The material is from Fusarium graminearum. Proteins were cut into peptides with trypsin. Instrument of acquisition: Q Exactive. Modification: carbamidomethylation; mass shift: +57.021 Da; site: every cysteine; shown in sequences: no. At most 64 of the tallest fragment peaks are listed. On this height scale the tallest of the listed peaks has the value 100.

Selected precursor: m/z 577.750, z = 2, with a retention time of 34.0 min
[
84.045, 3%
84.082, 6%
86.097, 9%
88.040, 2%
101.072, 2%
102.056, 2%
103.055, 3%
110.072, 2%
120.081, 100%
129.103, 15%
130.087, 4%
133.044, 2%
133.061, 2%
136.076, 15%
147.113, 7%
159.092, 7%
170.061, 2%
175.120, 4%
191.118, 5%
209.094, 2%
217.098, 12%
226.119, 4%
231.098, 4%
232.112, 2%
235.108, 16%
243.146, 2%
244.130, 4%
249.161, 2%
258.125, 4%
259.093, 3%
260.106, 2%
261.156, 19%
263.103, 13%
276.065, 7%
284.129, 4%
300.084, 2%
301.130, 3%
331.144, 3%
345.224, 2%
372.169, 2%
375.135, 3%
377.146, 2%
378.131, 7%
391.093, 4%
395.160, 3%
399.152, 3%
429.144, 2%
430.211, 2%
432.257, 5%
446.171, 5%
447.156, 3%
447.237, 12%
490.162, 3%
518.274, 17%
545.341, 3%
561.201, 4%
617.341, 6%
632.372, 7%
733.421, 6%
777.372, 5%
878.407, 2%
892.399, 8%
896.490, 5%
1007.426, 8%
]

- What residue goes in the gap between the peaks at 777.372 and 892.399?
  They sit 115.027 apart, and that matches aspartate (D) (residue mass 115.027).

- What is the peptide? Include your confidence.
  1. FDDCVAWNK	99%

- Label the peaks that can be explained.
  y_1+ 147.113 | y_2+ 261.156 | y_3+ 447.237 | y_4+ 518.274 | y_5+ 617.341 | y_6+ 777.372 | y_7+ 892.399 | y_8+ 1007.426 | b_2+ 263.103 | b_3+ 378.131 | y_1-H2O+ 129.103 | y_1-NH3+ 130.087 | y_2-H2O+ 243.146 | y_2-NH3+ 244.130 | y_3-NH3+ 430.211 | a_2+ 235.108 | int CV-CO 232.112 | int AW 258.125 | int CV 260.106 | int DC 276.065 | int WN 301.130 | int CVA 331.144 | int AWN 372.169 | int DCV 375.135 | int DDC 391.093 | int DCVA 446.171 | int DDCV 490.162 | imm. K-NH3 84.082 | imm. D 88.040 | imm. F 120.081 | imm. C(cam) 133.044 | imm. W 159.092